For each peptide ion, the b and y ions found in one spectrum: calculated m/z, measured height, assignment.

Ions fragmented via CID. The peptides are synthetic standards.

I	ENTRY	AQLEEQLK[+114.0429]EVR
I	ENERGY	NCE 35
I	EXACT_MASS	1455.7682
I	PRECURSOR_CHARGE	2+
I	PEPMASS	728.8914
mass=274.187;height=40 "y2+"
mass=313.187;height=19 "b3+"
mass=379.730;height=2 "y5++"
mass=403.230;height=76 "y3+"
mass=442.230;height=12 "b4+"
mass=443.759;height=4 "y6++"
mass=508.280;height=5 "y7++"
mass=527.780;height=3 "b8++"
mass=571.272;height=40 "b5+"
mass=572.801;height=17 "y8++"
mass=592.301;height=2 "b9++"
mass=629.344;height=100 "y9++"
mass=641.836;height=4 "b10++"
mass=645.368;height=100 "y4+"
mass=693.373;height=18 "y10++"
mass=699.331;height=29 "b6+"
mass=758.452;height=57 "y5+"
mass=812.415;height=46 "b7+"
mass=886.510;height=57 "y6+"
mass=1015.553;height=85 "y7+"
mass=1054.553;height=47 "b8+"
mass=1144.596;height=60 "y8+"
mass=1183.595;height=30 "b9+"
mass=1257.680;height=51 "y9+"
mass=1282.664;height=48 "b10+"

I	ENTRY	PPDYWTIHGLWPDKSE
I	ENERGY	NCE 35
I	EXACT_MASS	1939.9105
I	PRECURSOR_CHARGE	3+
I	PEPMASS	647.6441
mass=195.113;height=2 "b2+"
mass=235.092;height=9 "y2+"
mass=239.611;height=2 "y4++"
mass=288.137;height=1 "y5++"
mass=310.140;height=6 "b3+"
mass=363.187;height=10 "y3+"
mass=381.177;height=3 "y6++"
mass=466.230;height=4 "y8++"
mass=473.203;height=5 "b4+"
mass=478.214;height=6 "y4+"
mass=505.740;height=56 "b8++"
mass=534.251;height=79 "b9++"
mass=534.759;height=84 "y9++"
mass=575.267;height=100 "y5+"
mass=590.793;height=92 "b10++"
mass=659.282;height=7 "b5+"
mass=683.833;height=34 "b11++"
mass=732.359;height=10 "b12++"
mass=734.865;height=7 "y12++"
mass=760.330;height=8 "b6+"
mass=761.346;height=61 "y6+"
mass=789.872;height=23 "b13++"
mass=816.396;height=18 "y13++"
mass=853.920;height=59 "b14++"
mass=873.414;height=42 "b7+"
mass=874.430;height=31 "y7+"
mass=897.436;height=24 "b15++"
mass=922.436;height=74 "y15++"
mass=931.452;height=43 "y8+"
mass=1010.473;height=9 "b8+"
mass=1067.495;height=3 "b9+"
mass=1068.511;height=7 "y9+"
mass=1180.579;height=10 "b10+"
mass=1181.595;height=8 "y10+"
mass=1366.658;height=13 "b11+"

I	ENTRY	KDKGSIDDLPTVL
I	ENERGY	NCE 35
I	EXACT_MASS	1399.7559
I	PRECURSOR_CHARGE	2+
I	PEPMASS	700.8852
mass=231.170;height=3 "y2+"
mass=244.129;height=2 "b2+"
mass=372.224;height=2 "b3+"
mass=429.271;height=30 "y4+"
mass=430.211;height=6 "b8++"
mass=516.278;height=4 "b5+"
mass=535.280;height=4 "b10++"
mass=542.355;height=24 "y5+"
mass=579.324;height=14 "y11++"
mass=585.804;height=21 "b11++"
mass=629.362;height=10 "b6+"
mass=635.338;height=100 "b12++"
mass=636.838;height=5 "y12++"
mass=657.382;height=3 "y6+"
mass=744.389;height=14 "b7+"
mass=772.409;height=2 "y7+"
mass=859.416;height=36 "b8+"
mass=972.525;height=65 "y9+"
mass=1029.546;height=1 "y10+"
mass=1069.552;height=3 "b10+"
mass=1157.641;height=6 "y11+"
mass=1170.600;height=4 "b11+"
mass=1272.668;height=4 "y12+"

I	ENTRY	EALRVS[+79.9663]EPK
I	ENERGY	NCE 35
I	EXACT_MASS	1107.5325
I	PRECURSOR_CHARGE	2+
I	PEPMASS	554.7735
mass=201.087;height=9 "b2+"
mass=235.640;height=1 "b4++"
mass=244.166;height=100 "y2+"
mass=285.174;height=1 "b5++"
mass=314.171;height=3 "b3+"
mass=320.141;height=3 "y5++"
mass=373.208;height=14 "y3+"
mass=398.192;height=8 "y6++"
mass=433.194;height=4 "b7++"
mass=454.734;height=13 "y7++"
mass=470.272;height=34 "b4+"
mass=481.721;height=5 "b8++"
mass=490.252;height=13 "y8++"
mass=540.207;height=40 "y4+"
mass=569.341;height=36 "b5+"
mass=639.275;height=21 "y5+"
mass=736.339;height=5 "b6+"
mass=795.376;height=8 "y6+"
mass=865.382;height=26 "b7+"
mass=908.460;height=2 "y7+"
mass=962.434;height=5 "b8+"
mass=979.497;height=4 "y8+"

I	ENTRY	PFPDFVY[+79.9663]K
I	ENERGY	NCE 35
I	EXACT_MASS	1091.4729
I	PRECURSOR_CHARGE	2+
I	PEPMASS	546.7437
mass=245.128;height=22 "b2+"
mass=376.157;height=1 "y5++"
mass=390.142;height=6 "y2+"
mass=424.683;height=21 "y6++"
mass=457.208;height=5 "b4+"
mass=489.211;height=4 "y3+"
mass=498.217;height=9 "y7++"
mass=604.277;height=1 "b5+"
mass=636.279;height=6 "y4+"
mass=703.345;height=4 "b6+"
mass=751.306;height=3 "y5+"
mass=848.359;height=100 "y6+"
mass=946.375;height=4 "b7+"
mass=995.427;height=3 "y7+"

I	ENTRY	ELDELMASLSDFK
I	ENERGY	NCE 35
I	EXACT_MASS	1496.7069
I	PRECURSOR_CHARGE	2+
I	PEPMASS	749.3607
mass=243.134;height=3 "b2+"
mass=294.181;height=14 "y2+"
mass=358.161;height=12 "b3+"
mass=409.208;height=25 "y3+"
mass=487.203;height=8 "b4+"
mass=496.240;height=50 "y4+"
mass=600.288;height=20 "b5+"
mass=609.324;height=27 "y5+"
mass=628.297;height=3 "y11++"
mass=684.839;height=4 "y12++"
mass=696.356;height=92 "y6+"
mass=731.328;height=49 "b6+"
mass=767.393;height=100 "y7+"
mass=802.365;height=28 "b7+"
mass=889.397;height=12 "b8+"
mass=898.434;height=98 "y8+"
mass=1002.481;height=12 "b9+"
mass=1011.518;height=28 "y9+"
mass=1089.513;height=15 "b10+"
mass=1140.561;height=7 "y10+"
mass=1204.540;height=6 "b11+"
mass=1255.588;height=18 "y11+"
mass=1351.609;height=5 "b12+"

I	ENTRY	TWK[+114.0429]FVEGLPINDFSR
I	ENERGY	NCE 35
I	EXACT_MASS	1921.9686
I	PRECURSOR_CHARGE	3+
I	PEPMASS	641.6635
mass=262.151;height=2 "y2+"
mass=288.134;height=5 "b2+"
mass=339.174;height=1 "b4++"
mass=409.219;height=8 "y3+"
mass=424.717;height=100 "y7++"
mass=453.229;height=5 "b6++"
mass=481.259;height=4 "y8++"
mass=509.769;height=2 "y9++"
mass=524.246;height=35 "y4+"
mass=530.272;height=7 "b3+"
mass=538.282;height=45 "b8++"
mass=574.291;height=5 "y10++"
mass=586.809;height=3 "b9++"
mass=623.825;height=24 "y11++"
mass=677.341;height=2 "b4+"
mass=697.359;height=3 "y12++"
mass=700.372;height=2 "b11++"
mass=751.373;height=7 "y6+"
mass=757.886;height=2 "b12++"
mass=776.409;height=6 "b5+"
mass=818.428;height=18 "y13++"
mass=831.420;height=5 "b13++"
mass=848.426;height=73 "y7+"
mass=874.936;height=1 "b14++"
mass=905.452;height=6 "b6+"
mass=911.468;height=1 "y14++"
mass=961.510;height=1 "y8+"
mass=962.473;height=3 "b7+"
mass=1018.532;height=2 "y9+"
mass=1075.557;height=23 "b8+"

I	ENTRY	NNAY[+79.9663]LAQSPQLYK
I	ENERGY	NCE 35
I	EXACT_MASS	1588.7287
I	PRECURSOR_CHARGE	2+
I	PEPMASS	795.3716
mass=229.093;height=1 "b2+"
mass=300.130;height=6 "b3+"
mass=310.176;height=10 "y2+"
mass=423.260;height=6 "y3+"
mass=543.160;height=25 "b4+"
mass=551.319;height=2 "y4+"
mass=645.810;height=1 "y10++"
mass=648.372;height=58 "y5+"
mass=656.244;height=27 "b5+"
mass=681.329;height=8 "y11++"
mass=727.281;height=27 "b6+"
mass=735.404;height=100 "y6+"
mass=738.350;height=7 "y12++"
mass=855.340;height=45 "b7+"
mass=863.462;height=38 "y7+"
mass=934.499;height=48 "y8+"
mass=942.372;height=24 "b8+"
mass=1039.424;height=1 "b9+"
mass=1047.583;height=45 "y9+"
mass=1167.483;height=6 "b10+"
mass=1280.567;height=16 "b11+"
mass=1290.613;height=28 "y10+"
mass=1361.650;height=15 "y11+"
mass=1443.630;height=13 "b12+"

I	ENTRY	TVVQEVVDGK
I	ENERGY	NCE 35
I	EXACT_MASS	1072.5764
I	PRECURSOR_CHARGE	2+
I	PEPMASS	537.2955
mass=201.123;height=27 "b2+"
mass=204.134;height=6 "y2+"
mass=300.192;height=9 "b3+"
mass=319.161;height=15 "y3+"
mass=418.230;height=11 "y4+"
mass=428.250;height=7 "b4+"
mass=437.237;height=48 "y8++"
mass=486.772;height=1 "y9++"
mass=517.298;height=9 "y5+"
mass=557.293;height=4 "b5+"
mass=646.341;height=22 "y6+"
mass=656.361;height=7 "b6+"
mass=755.430;height=8 "b7+"
mass=774.399;height=34 "y7+"
mass=870.457;height=6 "b8+"
mass=873.468;height=100 "y8+"

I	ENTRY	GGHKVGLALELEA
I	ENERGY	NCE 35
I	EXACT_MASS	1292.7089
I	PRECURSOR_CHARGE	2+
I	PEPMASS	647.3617
mass=252.109;height=1 "b3+"
mass=332.182;height=3 "y3+"
mass=380.204;height=3 "b4+"
mass=417.253;height=3 "b9++"
mass=461.224;height=3 "y4+"
mass=479.272;height=5 "b5+"
mass=481.775;height=12 "b10++"
mass=536.294;height=3 "b6+"
mass=538.317;height=27 "b11++"
mass=574.308;height=3 "y5+"
mass=590.340;height=11 "y11++"
mass=602.838;height=100 "b12++"
mass=618.851;height=6 "y12++"
mass=720.415;height=7 "b8+"
mass=758.429;height=1 "y7+"
mass=815.451;height=3 "y8+"
mass=833.499;height=12 "b9+"
mass=914.519;height=3 "y9+"
mass=962.542;height=12 "b10+"
mass=1042.614;height=3 "y10+"
mass=1075.626;height=8 "b11+"

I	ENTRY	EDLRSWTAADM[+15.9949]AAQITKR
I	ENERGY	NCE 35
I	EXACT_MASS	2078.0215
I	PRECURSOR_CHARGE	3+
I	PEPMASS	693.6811
mass=257.635;height=9 "b4++"
mass=358.161;height=18 "b3+"
mass=404.262;height=55 "y3+"
mass=467.761;height=55 "y8++"
mass=514.262;height=9 "b4+"
mass=515.751;height=18 "b9++"
mass=517.346;height=55 "y4+"
mass=525.274;height=18 "y9++"
mass=560.793;height=18 "y10++"
mass=573.265;height=27 "b10++"
mass=596.311;height=9 "y11++"
mass=645.404;height=82 "y5+"
mass=646.835;height=36 "y12++"
mass=682.301;height=9 "b12++"
mass=716.441;height=100 "y6+"
mass=717.820;height=27 "b13++"
mass=783.391;height=9 "y14++"
mass=787.478;height=82 "y7+"
mass=888.421;height=27 "b7+"
mass=934.514;height=18 "y8+"
mass=959.458;height=36 "b8+"
mass=1030.495;height=27 "b9+"
mass=1049.541;height=18 "y9+"
mass=1145.522;height=36 "b10+"

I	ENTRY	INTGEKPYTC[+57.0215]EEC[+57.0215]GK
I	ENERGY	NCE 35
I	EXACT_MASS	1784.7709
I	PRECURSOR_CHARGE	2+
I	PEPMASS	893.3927
mass=329.182;height=1 "b3+"
mass=364.165;height=5 "y3+"
mass=386.203;height=1 "b4+"
mass=493.208;height=11 "y4+"
mass=515.246;height=6 "b5+"
mass=622.250;height=4 "y5+"
mass=636.273;height=4 "y10++"
mass=643.341;height=6 "b6+"
mass=729.305;height=2 "y12++"
mass=779.829;height=28 "y13++"
mass=782.281;height=7 "y6+"
mass=820.340;height=2 "b14++"
mass=836.851;height=7 "y14++"
mass=883.328;height=16 "y7+"
mass=1004.505;height=2 "b9+"
mass=1046.392;height=3 "y8+"
mass=1143.445;height=100 "y9+"
mass=1164.535;height=1 "b10+"
mass=1271.539;height=19 "y10+"
mass=1293.578;height=5 "b11+"
mass=1422.621;height=7 "b12+"
mass=1457.604;height=3 "y12+"
mass=1558.651;height=2 "y13+"
mass=1582.651;height=4 "b13+"

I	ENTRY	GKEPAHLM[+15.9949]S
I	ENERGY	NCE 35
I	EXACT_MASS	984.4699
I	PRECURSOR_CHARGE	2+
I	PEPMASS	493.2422
mass=186.124;height=23 "b2+"
mass=253.085;height=5 "y2+"
mass=315.166;height=28 "b3+"
mass=366.169;height=10 "y3+"
mass=367.203;height=5 "b7++"
mass=400.684;height=1 "y7++"
mass=412.219;height=2 "b4+"
mass=440.721;height=37 "b8++"
mass=464.731;height=6 "y8++"
mass=483.256;height=5 "b5+"
mass=503.228;height=8 "y4+"
mass=574.265;height=5 "y5+"
mass=620.315;height=17 "b6+"
mass=671.318;height=100 "y6+"
mass=733.399;height=12 "b7+"
mass=800.361;height=48 "y7+"

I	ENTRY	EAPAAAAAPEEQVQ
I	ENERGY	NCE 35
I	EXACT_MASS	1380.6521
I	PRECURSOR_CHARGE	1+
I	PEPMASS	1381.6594
mass=582.288;height=4 "b7+"
mass=653.325;height=9 "b8+"
mass=729.341;height=95 "y6+"
mass=750.378;height=1 "b9+"
mass=800.378;height=36 "y7+"
mass=871.416;height=12 "y8+"
mass=879.421;height=4 "b10+"
mass=942.453;height=8 "y9+"
mass=1008.463;height=12 "b11+"
mass=1013.490;height=5 "y10+"
mass=1136.522;height=30 "b12+"
mass=1181.580;height=42 "y12+"
mass=1235.590;height=100 "b13+"